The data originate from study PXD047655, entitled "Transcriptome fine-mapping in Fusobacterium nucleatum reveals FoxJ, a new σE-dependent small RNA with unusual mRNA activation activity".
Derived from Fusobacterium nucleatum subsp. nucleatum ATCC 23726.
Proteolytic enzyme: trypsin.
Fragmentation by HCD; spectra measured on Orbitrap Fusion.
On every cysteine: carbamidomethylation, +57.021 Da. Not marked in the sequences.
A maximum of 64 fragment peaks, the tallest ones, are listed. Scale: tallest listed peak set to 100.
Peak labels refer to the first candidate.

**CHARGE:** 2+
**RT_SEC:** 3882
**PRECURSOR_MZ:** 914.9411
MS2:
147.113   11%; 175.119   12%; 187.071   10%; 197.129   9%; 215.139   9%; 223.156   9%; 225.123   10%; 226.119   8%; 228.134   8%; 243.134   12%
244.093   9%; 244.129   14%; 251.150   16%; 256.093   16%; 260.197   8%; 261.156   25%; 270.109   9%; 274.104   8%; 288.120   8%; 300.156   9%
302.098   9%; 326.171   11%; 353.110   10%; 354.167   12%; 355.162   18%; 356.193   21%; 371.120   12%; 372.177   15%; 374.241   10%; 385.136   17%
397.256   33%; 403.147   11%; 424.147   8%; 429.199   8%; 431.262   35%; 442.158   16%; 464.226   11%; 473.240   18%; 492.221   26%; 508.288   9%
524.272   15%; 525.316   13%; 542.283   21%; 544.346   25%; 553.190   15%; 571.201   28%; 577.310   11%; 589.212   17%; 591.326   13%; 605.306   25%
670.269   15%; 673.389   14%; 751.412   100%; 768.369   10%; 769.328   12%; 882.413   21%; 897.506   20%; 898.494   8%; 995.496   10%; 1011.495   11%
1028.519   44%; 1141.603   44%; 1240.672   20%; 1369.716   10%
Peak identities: {"147.113": "y1", "260.197": "y2", "397.256": "y3", "525.316": "y4", "751.412": "y6", "1028.519": "y8", "1141.603": "y9", "1240.672": "y10", "1369.716": "y11", "187.071": "b2", "302.098": "b3", "589.212": "b6", "508.288": "y4-NH3", "1011.495": "y8-NH3", "442.158": "b5-H2O", "571.201": "b6-H2O", "670.269": "b7-H2O", "274.104": "a3", "270.109": "int. GTE-H2O", "288.120": "int. GTE", "355.162": "int. PEQ", "403.147": "int. DGTE", "492.221": "int. PEQH", "605.306": "int. PEQHI"}
Sequence: ADDGTEVINYPEQHIK (0.98)
Modifications: none | Elemental formula: C79H121N21O29 | Calculated monoisotopic mass: 1827.8639 Da | Error: +2.0 ppm | Intensity explained: 48% | Bond coverage: 11 of 15 | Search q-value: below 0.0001 | Protein: Uncharacterized protein (HMPREF0397_1984, D5RFJ9) | Location: 186-201 | Species: Fusobacterium nucleatum | Residues whose order the peaks leave open: A1-D2, G4-T5, N9-Y10, P11-E12